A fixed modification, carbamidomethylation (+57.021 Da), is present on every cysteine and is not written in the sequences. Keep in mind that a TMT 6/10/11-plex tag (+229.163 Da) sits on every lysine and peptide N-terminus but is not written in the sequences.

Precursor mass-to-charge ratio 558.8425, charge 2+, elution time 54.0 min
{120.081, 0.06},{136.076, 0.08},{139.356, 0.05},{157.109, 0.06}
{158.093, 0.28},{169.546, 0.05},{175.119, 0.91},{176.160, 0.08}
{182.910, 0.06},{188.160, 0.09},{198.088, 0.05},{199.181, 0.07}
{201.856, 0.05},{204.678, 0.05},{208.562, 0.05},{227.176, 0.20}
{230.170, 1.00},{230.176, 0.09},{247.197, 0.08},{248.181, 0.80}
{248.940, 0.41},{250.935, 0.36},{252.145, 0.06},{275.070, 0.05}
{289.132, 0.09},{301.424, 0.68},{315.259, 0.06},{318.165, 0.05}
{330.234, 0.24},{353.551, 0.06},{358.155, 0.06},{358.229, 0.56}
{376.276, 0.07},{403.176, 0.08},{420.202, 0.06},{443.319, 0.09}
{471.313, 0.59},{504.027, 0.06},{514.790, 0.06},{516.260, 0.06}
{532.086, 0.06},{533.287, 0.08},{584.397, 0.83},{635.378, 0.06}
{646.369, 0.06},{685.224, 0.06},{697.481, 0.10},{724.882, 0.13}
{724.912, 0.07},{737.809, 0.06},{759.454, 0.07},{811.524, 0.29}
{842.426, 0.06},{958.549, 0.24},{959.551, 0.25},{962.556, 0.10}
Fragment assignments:
* 175.119 = y1
* 420.202 = y3
* 533.287 = y4
* 646.369 = y5
* 759.454 = y6
* 358.229 = b1
* 471.313 = b2
* 584.397 = b3
* 697.481 = b4
* 811.524 = b5
* 157.109 = y1-H2O
* 158.093 = y1-NH3
* 289.132 = y2-NH3
* 403.176 = y3-NH3
* 516.260 = y4-NH3
* 330.234 = a1
* 443.319 = a2
* 199.181 = int LL-CO
* 227.176 = int LL
* 230.170 = whole tag
Top hit: QLLLNMR (0.99)
Modifications: only the fixed ones | Theoretical neutral mass: 1115.6688 Da | Precursor mass error: +1.5 ppm | Intensity explained: 55% | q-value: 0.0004 | Source protein: Tyrosine-protein phosphatase non-receptor type 2 (Ptpn2, Q06180) | Residues whose order the peaks leave open: none

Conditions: The sample was prepared from Mus musculus. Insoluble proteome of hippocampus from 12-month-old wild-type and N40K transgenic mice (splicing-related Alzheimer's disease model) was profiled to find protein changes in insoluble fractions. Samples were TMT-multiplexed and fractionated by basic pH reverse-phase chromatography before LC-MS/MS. Sample conditions: run type: fraction series; material: hippocampus; time: 12 months of age; extract: RIPA-insoluble fraction (8 M urea, 2% SDS); tmt mix: wild type and N40K transgenic; fraction: 34. Protein digestion was performed with trypsin. Acquired on Q Exactive HF with HCD.